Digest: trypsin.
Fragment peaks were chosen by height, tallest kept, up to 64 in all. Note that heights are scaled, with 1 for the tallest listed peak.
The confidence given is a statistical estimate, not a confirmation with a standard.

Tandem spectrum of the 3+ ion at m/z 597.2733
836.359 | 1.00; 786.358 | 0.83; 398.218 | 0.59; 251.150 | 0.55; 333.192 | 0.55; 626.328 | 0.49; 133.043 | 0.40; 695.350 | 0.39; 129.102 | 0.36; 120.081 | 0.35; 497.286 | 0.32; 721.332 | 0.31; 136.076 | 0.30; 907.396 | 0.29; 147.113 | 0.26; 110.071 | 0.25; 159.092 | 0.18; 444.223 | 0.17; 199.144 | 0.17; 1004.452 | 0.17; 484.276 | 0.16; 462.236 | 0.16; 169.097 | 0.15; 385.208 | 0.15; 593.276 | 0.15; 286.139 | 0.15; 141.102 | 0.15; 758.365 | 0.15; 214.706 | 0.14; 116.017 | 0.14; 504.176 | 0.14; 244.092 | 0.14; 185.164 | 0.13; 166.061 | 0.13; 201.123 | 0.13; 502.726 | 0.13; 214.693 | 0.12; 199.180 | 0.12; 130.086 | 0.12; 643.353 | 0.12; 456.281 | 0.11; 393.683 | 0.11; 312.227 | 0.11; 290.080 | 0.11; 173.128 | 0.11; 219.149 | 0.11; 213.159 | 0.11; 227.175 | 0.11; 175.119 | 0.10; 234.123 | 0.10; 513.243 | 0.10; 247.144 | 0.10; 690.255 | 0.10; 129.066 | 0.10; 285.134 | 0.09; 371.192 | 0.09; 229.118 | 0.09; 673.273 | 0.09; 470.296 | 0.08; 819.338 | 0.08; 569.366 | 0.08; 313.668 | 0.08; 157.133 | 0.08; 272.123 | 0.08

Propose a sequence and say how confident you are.
- IHFVEC[+57.0215]PAN[+0.9840]GAMEWK (prob. 0.99)

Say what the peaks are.
147.113 [y1], 333.192 [y2], 462.236 [y3], 593.276 [y4], 721.332 [y6], 836.359 [y7], 907.396 [y8], 1004.452 [y9], 502.726 [y9 2+], 251.150 [b2], 398.218 [b3], 497.286 [b4], 626.328 [b5], 313.668 [b5 2+], 786.358 [b6], 393.683 [b6 2+], 129.102 [y1-H2O], 130.086 [y1-NH3], 444.223 [y3-H2O], 819.338 [y7-NH3], 758.365 [a6], 129.066 [int GA], 141.102 [int PA-CO], 169.097 [int PA], 201.123 [int VE-CO], 219.149 [int FV-CO], 229.118 [int VE], 244.092 [int AN[+0.9840]G], 247.144 [int FV], 285.134 [int HF], 290.080 [int EC[+57.0215]], 513.243 [int HFVE], 110.071 [imm H], 120.081 [imm F], 133.043 [imm C(cam)], 159.092 [imm W]

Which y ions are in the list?
y1, y2, y3, y4, y6, y7, y8 and y9.

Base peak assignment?
m/z 836.359 is due to y7, that is, the last 7 residues (NGAMEWK), charge 1+.

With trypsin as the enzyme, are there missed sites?
None present.

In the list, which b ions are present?
b2, b3, b4, b5 and b6.